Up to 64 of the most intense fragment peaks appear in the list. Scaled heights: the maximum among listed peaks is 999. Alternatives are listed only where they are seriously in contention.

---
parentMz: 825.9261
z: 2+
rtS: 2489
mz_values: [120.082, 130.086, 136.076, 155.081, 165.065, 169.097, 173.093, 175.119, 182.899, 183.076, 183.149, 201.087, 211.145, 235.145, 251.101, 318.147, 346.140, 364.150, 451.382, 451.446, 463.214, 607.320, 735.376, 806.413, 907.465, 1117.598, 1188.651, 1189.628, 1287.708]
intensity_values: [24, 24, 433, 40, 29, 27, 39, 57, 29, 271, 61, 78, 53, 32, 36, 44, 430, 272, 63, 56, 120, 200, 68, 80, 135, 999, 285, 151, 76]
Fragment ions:
  1117.598 y10
  136.076 imm. Y
  346.140 b3-H2O
  1188.651 y11
  364.150 b3
  183.076 b2-H2O
  607.320 y5
  907.465 y8
  463.214 b4
  806.413 y7
  201.087 b2
  1287.708 y12
  735.376 y6
  183.149 internal PL-CO
  175.119 y1
  211.145 internal PL
  173.093 a2
  251.101 internal SY
  169.097 internal AP
Proposed peptide: (+42.01)-ASYVAPLTAQPATYR 0.85
Mods: acetylation on the N-terminus; Monoisotopic mass: 1649.8413 Da; Error: -2.2 ppm; Share of listed intensity explained: 88%; Bond coverage: 9 of 14; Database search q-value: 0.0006; Protein match: RNA-binding protein 14 (RBM14, Q96PK6); Protein's organism: Homo sapiens; Neutral mass: 1649.838 Da; Order taken from the database: A1-S2, P6-L7, P11-Y14

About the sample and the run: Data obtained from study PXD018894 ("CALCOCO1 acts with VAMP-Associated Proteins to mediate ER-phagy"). Derived from Homo sapiens. Experimental condition: strain: Flp-In T-REx HEK293; material: cell lysate; genotype: stable expression of EGFP-CALCOCO1; treatment: bait: EGFP-CALCOCO1; extract: GFP immunoprecipitate. Digest: trypsin. MS instrument: Q Exactive | fragmentation: HCD.